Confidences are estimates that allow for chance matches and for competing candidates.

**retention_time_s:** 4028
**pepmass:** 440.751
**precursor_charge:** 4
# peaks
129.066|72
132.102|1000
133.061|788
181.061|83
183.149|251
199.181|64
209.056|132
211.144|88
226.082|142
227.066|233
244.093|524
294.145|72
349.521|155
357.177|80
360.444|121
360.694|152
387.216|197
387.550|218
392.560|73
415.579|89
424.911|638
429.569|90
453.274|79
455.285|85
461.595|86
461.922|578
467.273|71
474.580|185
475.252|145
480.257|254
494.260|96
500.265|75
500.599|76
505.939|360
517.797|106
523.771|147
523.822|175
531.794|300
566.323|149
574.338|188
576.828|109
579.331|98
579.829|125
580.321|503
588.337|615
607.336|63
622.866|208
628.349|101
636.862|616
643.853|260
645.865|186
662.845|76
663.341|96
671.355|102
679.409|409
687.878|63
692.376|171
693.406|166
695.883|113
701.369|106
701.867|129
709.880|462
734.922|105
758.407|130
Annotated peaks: {"y(1)": 132.102, "b(2)-H2O": 226.082, "b(2)-NH3": 227.066, "b(2)": 244.093, "b(3)": 357.177, "y(4)-H2O": 453.274, "b(12)+++": 505.939, "b(5)-NH3": 566.323, "b(9)++": 576.828, "y(9)-H2O++": 580.321, "y(10)-H2O++": 636.862, "y(10)++": 645.865, "y(11)-H2O++": 693.406, "b(11)-NH3++": 701.369, "b(11)-NH3++ isotope": 701.867, "b(11)++": 709.880, "b(12)++": 758.407}
Proposed sequence: DQLLIRQERHEPLL, confident
PTMs: none
Monoisotopic mass: 1758.9741 Da
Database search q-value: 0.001
Taxon: Trichoplusia ni

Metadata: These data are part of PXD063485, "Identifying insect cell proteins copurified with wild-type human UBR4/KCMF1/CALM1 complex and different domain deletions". The sample analysed here came from Trichoplusia ni. Proteins were cut into peptides with Asp-N. Mass spectrometer Orbitrap Exploris 480, fragmentation HCD.